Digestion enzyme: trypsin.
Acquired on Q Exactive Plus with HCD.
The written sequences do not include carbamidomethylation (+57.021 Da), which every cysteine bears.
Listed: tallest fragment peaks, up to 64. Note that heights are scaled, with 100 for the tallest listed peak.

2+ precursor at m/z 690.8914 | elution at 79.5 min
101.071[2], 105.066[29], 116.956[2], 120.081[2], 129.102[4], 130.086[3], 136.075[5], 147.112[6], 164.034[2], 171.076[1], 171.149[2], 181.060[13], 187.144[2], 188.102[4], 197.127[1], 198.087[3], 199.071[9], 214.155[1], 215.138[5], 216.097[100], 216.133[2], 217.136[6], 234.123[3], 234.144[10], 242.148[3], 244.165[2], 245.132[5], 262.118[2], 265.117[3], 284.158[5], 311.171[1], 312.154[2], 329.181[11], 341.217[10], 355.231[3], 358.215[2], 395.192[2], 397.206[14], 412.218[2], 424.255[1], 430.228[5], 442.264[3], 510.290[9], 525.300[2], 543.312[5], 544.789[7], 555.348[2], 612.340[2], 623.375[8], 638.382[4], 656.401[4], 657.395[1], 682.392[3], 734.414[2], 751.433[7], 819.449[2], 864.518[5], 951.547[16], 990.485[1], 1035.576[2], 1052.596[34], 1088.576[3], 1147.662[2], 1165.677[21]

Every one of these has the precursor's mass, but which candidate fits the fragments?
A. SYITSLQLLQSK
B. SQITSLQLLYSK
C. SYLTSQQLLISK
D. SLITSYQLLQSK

Choose B, SQITSLQLLYSK. In terms of matched b and y ions, the counts are 2 for A, 13 for B, 2 for C and 2 for D.

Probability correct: 0.99
Peak annotations: 101.071 imm Q, 129.102 y1-18, 130.086 y1-17, 136.075 imm Y, 147.112 y1, 187.144 int(IT-28), 188.102 a2, 197.127 int(IT-18), 198.087 b2-18, 199.071 b2-17, 214.155 int(QI-28), 215.138 int(IT), 216.097 b2, 216.133 y2-18, 234.144 y2, 242.148 int(QI), 311.171 b3-18, 312.154 b3-17, 329.181 b3, 355.231 int(LQL), 397.206 y3, 412.218 b4-18, 430.228 b4, 442.264 int(SLQL), 510.290 y4, 612.340 b6-18, 623.375 y5, 751.433 y6, 864.518 y7, 951.547 y8, 1035.576 y9-17, 1052.596 y9, 1147.662 y10-18, 1165.677 y10